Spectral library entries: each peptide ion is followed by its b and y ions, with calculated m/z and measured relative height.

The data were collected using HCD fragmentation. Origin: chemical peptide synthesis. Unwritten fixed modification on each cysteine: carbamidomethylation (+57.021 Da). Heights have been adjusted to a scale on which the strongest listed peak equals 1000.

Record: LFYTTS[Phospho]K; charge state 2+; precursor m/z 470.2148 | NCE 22
mz:147.113 int:30 annotation:y1
mz:261.160 int:620 annotation:b2
mz:314.111 int:10 annotation:y2
mz:340.139 int:20 annotation:y5++
mz:413.673 int:20 annotation:y6++
mz:415.159 int:20 annotation:y3
mz:424.223 int:30 annotation:b3
mz:516.207 int:140 annotation:y4
mz:525.271 int:20 annotation:b4
mz:679.270 int:1000 annotation:y5
mz:826.338 int:250 annotation:y6

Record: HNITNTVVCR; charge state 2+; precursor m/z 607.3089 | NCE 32
mz:175.119 int:160 annotation:y1
mz:252.109 int:850 annotation:b2
mz:365.193 int:240 annotation:b3
mz:434.218 int:90 annotation:y3
mz:533.286 int:50 annotation:y4
mz:634.334 int:110 annotation:y5
mz:681.331 int:40 annotation:b6
mz:748.377 int:170 annotation:y6
mz:780.400 int:40 annotation:b7
mz:849.425 int:770 annotation:y7
mz:962.509 int:770 annotation:y8
mz:1076.552 int:1000 annotation:y9

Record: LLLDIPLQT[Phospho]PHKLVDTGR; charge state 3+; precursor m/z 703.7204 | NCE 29
mz:175.119 int:20 annotation:y1
mz:227.175 int:470 annotation:b2
mz:333.188 int:220 annotation:y3
mz:340.259 int:50 annotation:b3
mz:394.735 int:20 annotation:y7++
mz:448.215 int:50 annotation:y4
mz:455.286 int:290 annotation:b4
mz:511.791 int:50 annotation:y9++
mz:547.283 int:30 annotation:y5
mz:660.367 int:60 annotation:y6
mz:661.349 int:20 annotation:b11++
mz:666.327 int:20 annotation:y11++
mz:771.395 int:1000 annotation:y13++
mz:788.462 int:50 annotation:y7
mz:827.937 int:150 annotation:y14++
mz:885.451 int:200 annotation:y15++
mz:941.993 int:270 annotation:y16++
mz:1022.574 int:180 annotation:y9

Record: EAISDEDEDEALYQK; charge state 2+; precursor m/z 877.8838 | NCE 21
mz:147.113 int:167 annotation:y1
mz:201.087 int:595 annotation:b2
mz:275.171 int:381 annotation:y2
mz:314.171 int:405 annotation:b3
mz:401.203 int:119 annotation:b4
mz:438.235 int:929 annotation:y3
mz:516.230 int:119 annotation:b5
mz:551.319 int:333 annotation:y4
mz:622.356 int:238 annotation:y5
mz:645.273 int:119 annotation:b6
mz:677.786 int:24 annotation:y11++
mz:721.302 int:286 annotation:y12++
mz:751.398 int:119 annotation:y6
mz:760.300 int:71 annotation:b7
mz:777.844 int:690 annotation:y13++
mz:813.362 int:48 annotation:y14++
mz:866.425 int:262 annotation:y7
mz:889.342 int:48 annotation:b8
mz:995.468 int:190 annotation:y8
mz:1004.369 int:119 annotation:b9
mz:1110.495 int:452 annotation:y9
mz:1133.412 int:71 annotation:b10
mz:1204.449 int:119 annotation:b11
mz:1239.538 int:310 annotation:y10
mz:1317.533 int:190 annotation:b12
mz:1354.564 int:381 annotation:y11
mz:1441.597 int:1000 annotation:y12
mz:1480.596 int:71 annotation:b13
mz:1554.681 int:71 annotation:y13
mz:1608.655 int:48 annotation:b14

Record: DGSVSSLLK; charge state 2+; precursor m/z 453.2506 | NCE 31
mz:147.113 int:170 annotation:y1
mz:173.056 int:250 annotation:b2
mz:260.088 int:150 annotation:b3
mz:260.197 int:190 annotation:y2
mz:323.710 int:20 annotation:y6++
mz:373.281 int:50 annotation:y3
mz:460.313 int:150 annotation:y4
mz:547.345 int:1000 annotation:y5
mz:646.413 int:320 annotation:y6
mz:733.445 int:280 annotation:y7
mz:790.467 int:150 annotation:y8

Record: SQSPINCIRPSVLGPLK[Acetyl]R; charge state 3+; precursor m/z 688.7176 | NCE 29
mz:175.119 int:20 annotation:y1
mz:216.098 int:250 annotation:b2
mz:303.130 int:100 annotation:b3
mz:582.864 int:70 annotation:y10++
mz:612.383 int:40 annotation:y5
mz:639.406 int:40 annotation:y11++
mz:719.422 int:90 annotation:y12++
mz:725.467 int:20 annotation:y6
mz:776.443 int:320 annotation:y13++
mz:832.985 int:110 annotation:y14++
mz:881.511 int:950 annotation:y15++
mz:925.027 int:1000 annotation:y16++
mz:1008.620 int:40 annotation:y9

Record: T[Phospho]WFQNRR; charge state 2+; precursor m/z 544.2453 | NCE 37
mz:175.119 int:290 annotation:y1
mz:287.164 int:20 annotation:y4++
mz:360.699 int:90 annotation:y5++
mz:453.738 int:1000 annotation:y6++
mz:573.322 int:60 annotation:y4
mz:720.390 int:80 annotation:y5

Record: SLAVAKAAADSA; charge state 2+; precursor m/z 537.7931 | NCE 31
mz:177.087 int:330 annotation:y2
mz:201.123 int:1000 annotation:b2
mz:272.160 int:690 annotation:b3
mz:292.114 int:40 annotation:y3
mz:363.151 int:20 annotation:y4
mz:371.229 int:100 annotation:b4
mz:434.188 int:20 annotation:y5
mz:442.266 int:50 annotation:b5
mz:449.753 int:20 annotation:b10++
mz:505.225 int:30 annotation:y6
mz:633.320 int:160 annotation:y7
mz:641.398 int:70 annotation:b7
mz:704.357 int:480 annotation:y8
mz:712.435 int:70 annotation:b8
mz:783.472 int:30 annotation:b9
mz:803.426 int:310 annotation:y9
mz:874.463 int:590 annotation:y10
mz:898.499 int:150 annotation:b10

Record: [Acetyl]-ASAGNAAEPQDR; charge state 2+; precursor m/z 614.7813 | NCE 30
mz:175.119 int:280 annotation:y1
mz:201.087 int:160 annotation:b2
mz:272.124 int:210 annotation:b3
mz:290.146 int:30 annotation:y2
mz:329.146 int:190 annotation:b4
mz:443.188 int:50 annotation:b5
mz:514.226 int:400 annotation:b6
mz:515.257 int:1000 annotation:y4
mz:644.300 int:330 annotation:y5
mz:715.337 int:690 annotation:y6
mz:786.374 int:310 annotation:y7
mz:900.417 int:190 annotation:y8
mz:957.438 int:360 annotation:y9
mz:1028.476 int:40 annotation:y10

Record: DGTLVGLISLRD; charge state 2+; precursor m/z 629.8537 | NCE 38
mz:173.056 int:70 annotation:b2
mz:274.103 int:640 annotation:b3
mz:290.146 int:60 annotation:y2
mz:387.187 int:100 annotation:b4
mz:403.230 int:50 annotation:y3
mz:486.256 int:20 annotation:b5
mz:490.262 int:220 annotation:y4
mz:543.277 int:10 annotation:b6
mz:603.346 int:230 annotation:y5
mz:716.430 int:100 annotation:y6
mz:773.452 int:1000 annotation:y7
mz:872.520 int:430 annotation:y8
mz:985.604 int:80 annotation:y9

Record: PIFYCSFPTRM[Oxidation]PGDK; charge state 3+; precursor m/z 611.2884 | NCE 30
mz:147.113 int:110 annotation:y1
mz:211.144 int:480 annotation:b2
mz:262.140 int:30 annotation:y2
mz:358.213 int:100 annotation:b3
mz:416.214 int:140 annotation:y4
mz:459.229 int:60 annotation:y8++
mz:521.276 int:30 annotation:b4
mz:532.763 int:30 annotation:y9++
mz:563.249 int:20 annotation:y5
mz:576.279 int:50 annotation:y10++
mz:656.295 int:230 annotation:y11++
mz:719.350 int:30 annotation:y6
mz:737.826 int:330 annotation:y12++
mz:768.339 int:30 annotation:b6
mz:811.361 int:1000 annotation:y13++
mz:820.398 int:10 annotation:y7
mz:867.903 int:260 annotation:y14++
mz:917.451 int:270 annotation:y8
mz:1064.519 int:40 annotation:y9
mz:1151.551 int:70 annotation:y10
mz:1311.582 int:40 annotation:y11

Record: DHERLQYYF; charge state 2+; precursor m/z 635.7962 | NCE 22
mz:166.086 int:130 annotation:y1
mz:253.093 int:120 annotation:b2
mz:329.150 int:250 annotation:y2
mz:382.136 int:30 annotation:b3
mz:390.193 int:100 annotation:b6++
mz:471.725 int:710 annotation:b7++
mz:492.213 int:90 annotation:y3
mz:538.237 int:30 annotation:b4
mz:553.257 int:1000 annotation:b8++
mz:578.283 int:70 annotation:y8++
mz:620.271 int:30 annotation:y4
mz:651.321 int:50 annotation:b5
mz:779.379 int:250 annotation:b6
mz:889.457 int:30 annotation:y6
mz:942.443 int:480 annotation:b7
mz:1018.499 int:130 annotation:y7
mz:1105.506 int:140 annotation:b8